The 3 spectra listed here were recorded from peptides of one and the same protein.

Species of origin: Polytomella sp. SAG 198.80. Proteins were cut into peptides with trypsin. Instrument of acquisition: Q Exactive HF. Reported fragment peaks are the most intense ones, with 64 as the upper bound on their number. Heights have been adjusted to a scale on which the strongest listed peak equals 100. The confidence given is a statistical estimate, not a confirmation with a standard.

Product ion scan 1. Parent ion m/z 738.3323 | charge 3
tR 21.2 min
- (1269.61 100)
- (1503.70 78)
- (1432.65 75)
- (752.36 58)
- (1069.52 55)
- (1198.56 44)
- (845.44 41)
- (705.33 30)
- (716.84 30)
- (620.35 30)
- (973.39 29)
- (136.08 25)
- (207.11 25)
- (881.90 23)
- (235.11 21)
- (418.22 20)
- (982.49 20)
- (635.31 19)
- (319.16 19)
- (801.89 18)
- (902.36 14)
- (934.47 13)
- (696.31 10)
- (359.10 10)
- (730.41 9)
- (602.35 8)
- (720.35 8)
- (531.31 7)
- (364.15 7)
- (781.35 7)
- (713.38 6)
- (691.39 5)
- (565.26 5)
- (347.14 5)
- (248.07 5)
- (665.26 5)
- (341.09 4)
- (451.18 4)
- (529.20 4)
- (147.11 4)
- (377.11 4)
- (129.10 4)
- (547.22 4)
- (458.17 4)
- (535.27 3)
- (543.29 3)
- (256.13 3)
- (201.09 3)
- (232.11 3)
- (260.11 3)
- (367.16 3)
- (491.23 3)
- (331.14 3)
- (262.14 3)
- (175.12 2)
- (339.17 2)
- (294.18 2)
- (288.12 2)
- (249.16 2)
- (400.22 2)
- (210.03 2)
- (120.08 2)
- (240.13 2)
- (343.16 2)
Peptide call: YAESC[Carbamidomethyl]VAYAESHDQALVGDK
ID confidence: almost certain
Matched peaks:
y1	147.11
y2	262.14
y3	319.16
y5	531.31
y6	602.35
y7	730.41
y8	845.44
y9	982.49
y10	1069.52
y10 2+	535.27
y11	1198.56
y12	1269.61
y12 2+	635.31
y13	1432.65
y13 2+	716.84
y14	1503.70
y14 2+	752.36
y15 2+	801.89
y16 2+	881.90
b2	235.11
b3	364.15
b4	451.18
y1-H2O	129.10
y4-H2O	400.22
y7-NH3	713.38
a2	207.11
int. AE	201.09
int. C[Carbamidomethyl]V-CO	232.11
int. SC[Carbamidomethyl]	248.07
int. C[Carbamidomethyl]V	260.11
int. AES	288.12
int. C[Carbamidomethyl]VA	331.14
int. SC[Carbamidomethyl]V	347.14
int. ESC[Carbamidomethyl]-H2O	359.10
int. ESC[Carbamidomethyl]	377.11
immonium Y	136.08

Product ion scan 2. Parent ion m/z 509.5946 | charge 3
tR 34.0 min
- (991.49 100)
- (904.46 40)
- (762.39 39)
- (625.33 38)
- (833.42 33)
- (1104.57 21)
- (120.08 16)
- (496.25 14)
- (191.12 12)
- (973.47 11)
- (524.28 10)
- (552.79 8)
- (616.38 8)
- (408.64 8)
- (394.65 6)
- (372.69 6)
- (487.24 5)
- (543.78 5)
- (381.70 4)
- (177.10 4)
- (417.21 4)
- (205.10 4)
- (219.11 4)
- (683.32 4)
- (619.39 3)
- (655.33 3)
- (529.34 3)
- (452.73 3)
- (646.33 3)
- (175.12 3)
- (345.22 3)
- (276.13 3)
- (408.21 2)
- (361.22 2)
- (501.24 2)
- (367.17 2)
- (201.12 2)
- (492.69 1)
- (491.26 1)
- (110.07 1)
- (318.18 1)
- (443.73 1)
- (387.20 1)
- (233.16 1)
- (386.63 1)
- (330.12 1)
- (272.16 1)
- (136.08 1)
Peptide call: AFGFLSAAHTYVSR
ID confidence: almost certain
Matched peaks:
y1	175.12
y3	361.22
y4	524.28
y5	625.33
y6	762.39
y6 2+	381.70
y7	833.42
y7 2+	417.21
y8	904.46
y8 2+	452.73
y9	991.49
y9 2+	496.25
y10	1104.57
y10 2+	552.79
b2	219.11
b3	276.13
y6-H2O 2+	372.69
y7-H2O 2+	408.21
y8-H2O 2+	443.73
y9-H2O	973.47
y9-H2O 2+	487.24
y10-H2O 2+	543.78
a2	191.12
int. FG-CO	177.10
int. LS	201.12
int. FG	205.10
int. LSA	272.16
int. GFL	318.18
int. SAAH	367.17
int. HTYV	501.24
immonium H	110.07
immonium F	120.08
immonium Y	136.08

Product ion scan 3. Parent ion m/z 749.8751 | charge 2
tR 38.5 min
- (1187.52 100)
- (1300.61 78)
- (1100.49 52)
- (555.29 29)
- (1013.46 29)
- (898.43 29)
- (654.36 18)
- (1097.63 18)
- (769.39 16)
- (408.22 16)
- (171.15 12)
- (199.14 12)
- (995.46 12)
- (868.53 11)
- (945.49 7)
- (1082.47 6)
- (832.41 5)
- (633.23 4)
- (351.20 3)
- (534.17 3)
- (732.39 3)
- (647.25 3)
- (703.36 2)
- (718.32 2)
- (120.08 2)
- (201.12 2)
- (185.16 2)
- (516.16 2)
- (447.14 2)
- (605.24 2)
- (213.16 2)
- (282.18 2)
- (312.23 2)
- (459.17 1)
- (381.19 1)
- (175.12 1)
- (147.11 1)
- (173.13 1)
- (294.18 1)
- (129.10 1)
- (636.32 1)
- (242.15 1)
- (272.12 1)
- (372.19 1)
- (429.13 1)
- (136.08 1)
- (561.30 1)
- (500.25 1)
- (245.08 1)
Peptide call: VVLSSDEDVFGGFK
ID confidence: almost certain
Matched peaks:
y1	147.11
y2	294.18
y3	351.20
y4	408.22
y5	555.29
y6	654.36
y7	769.39
y8	898.43
y9	1013.46
y10	1100.49
y11	1187.52
y12	1300.61
b2	199.14
b3	312.23
y1-H2O	129.10
y9-H2O	995.46
y10-H2O	1082.47
a2	171.15
int. LS-CO	173.13
int. VL-CO	185.16
int. LS	201.12
int. VL	213.16
int. DE	245.08
int. SDED	447.14
int. DEDV	459.17
immonium F	120.08

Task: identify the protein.
1,4-alpha-glucan branching enzyme (PPAR00522_LOCUS14959, A0A7S0YKA0, Polytomella parva).

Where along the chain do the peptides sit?
YAESCVAYAESHDQALVGDK (638-657), AFGFLSAAHTYVSR (776-789), VVLSSDEDVFGGFK (831-844).

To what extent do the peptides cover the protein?
A total of 48 of 911 residues (5%).